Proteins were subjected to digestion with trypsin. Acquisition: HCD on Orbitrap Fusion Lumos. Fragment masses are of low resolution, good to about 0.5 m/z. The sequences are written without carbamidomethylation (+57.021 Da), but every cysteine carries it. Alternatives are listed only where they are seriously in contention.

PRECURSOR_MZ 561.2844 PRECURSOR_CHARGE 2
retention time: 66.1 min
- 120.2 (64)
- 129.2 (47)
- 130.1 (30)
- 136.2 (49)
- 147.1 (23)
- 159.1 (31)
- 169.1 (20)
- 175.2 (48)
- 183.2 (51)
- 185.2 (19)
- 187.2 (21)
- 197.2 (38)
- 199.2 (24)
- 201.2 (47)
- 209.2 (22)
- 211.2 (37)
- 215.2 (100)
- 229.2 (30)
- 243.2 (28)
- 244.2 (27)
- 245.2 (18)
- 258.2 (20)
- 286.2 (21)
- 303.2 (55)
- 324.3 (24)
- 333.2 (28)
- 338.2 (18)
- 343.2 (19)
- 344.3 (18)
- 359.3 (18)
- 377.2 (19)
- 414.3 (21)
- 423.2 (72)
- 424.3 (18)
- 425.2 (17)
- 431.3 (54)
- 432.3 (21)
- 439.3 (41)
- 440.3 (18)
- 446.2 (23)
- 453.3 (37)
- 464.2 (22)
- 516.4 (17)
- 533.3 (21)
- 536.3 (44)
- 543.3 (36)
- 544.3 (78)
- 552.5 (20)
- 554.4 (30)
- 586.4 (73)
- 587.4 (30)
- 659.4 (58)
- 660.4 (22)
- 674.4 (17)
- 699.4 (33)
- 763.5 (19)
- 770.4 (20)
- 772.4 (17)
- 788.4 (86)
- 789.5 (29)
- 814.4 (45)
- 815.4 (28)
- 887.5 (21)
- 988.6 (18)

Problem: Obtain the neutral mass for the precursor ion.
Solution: A neutral mass of 1120.554 Da follows from (m/z − 1.00728) × 2.

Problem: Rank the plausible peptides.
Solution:
#1 [Gln->pyro-Glu]-QPVDLFTYR, 99%

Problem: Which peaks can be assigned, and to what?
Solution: {"175.2": "y1", "338.2": "y2", "439.3": "y3", "586.4": "y4", "699.4": "y5", "814.4": "y6", "209.2": "b2", "423.2": "b4", "536.3": "b5", "552.5": "parent-18^2", "120.2": "F immonium", "136.2": "Y immonium", "424.3": "b4 M+1", "587.4": "y4 M+1", "815.4": "y6 M+1"}

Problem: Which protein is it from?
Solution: EGF-like domain-containing protein (A0A913XTW7), residues 867 to 875.

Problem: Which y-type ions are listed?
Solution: y1, y2, y3, y4, y5 and y6.

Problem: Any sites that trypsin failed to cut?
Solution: No site was missed.